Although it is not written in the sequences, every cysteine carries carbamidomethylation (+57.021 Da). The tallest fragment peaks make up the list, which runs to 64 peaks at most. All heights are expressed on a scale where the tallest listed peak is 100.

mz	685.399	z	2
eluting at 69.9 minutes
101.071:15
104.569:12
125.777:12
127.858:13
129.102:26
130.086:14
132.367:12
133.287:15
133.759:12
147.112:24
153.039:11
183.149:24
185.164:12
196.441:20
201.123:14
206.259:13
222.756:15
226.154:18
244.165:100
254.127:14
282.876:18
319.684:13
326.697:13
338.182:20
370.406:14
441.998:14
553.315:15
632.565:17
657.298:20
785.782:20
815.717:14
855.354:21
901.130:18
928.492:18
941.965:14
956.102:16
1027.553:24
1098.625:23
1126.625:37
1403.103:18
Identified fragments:
- 147.112: y1 +K
- 244.165: y2 +P
- 928.492: b8
- 1027.553: b9 +V
- 1126.625: b10 +V
- 129.102: y1-H2O
- 130.086: y1-NH3
- 226.154: y2-H2O
- 185.164: a2
- 1098.625: a10
Proposed peptides:
1) IVMELRADVVPK - 90%
Modified residues: none
Molecular formula: C61H108N16O17S
Intensity explained: 39%
Cleavages seen: 4 of 11
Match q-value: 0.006

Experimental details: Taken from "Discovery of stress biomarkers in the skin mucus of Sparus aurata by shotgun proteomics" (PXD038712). Sample: Sparus aurata. Conditions of this sample: material: skin mucus; treatment: hypoxia. The peptides result from digestion with trypsin. The instrument in this experiment was Q Exactive.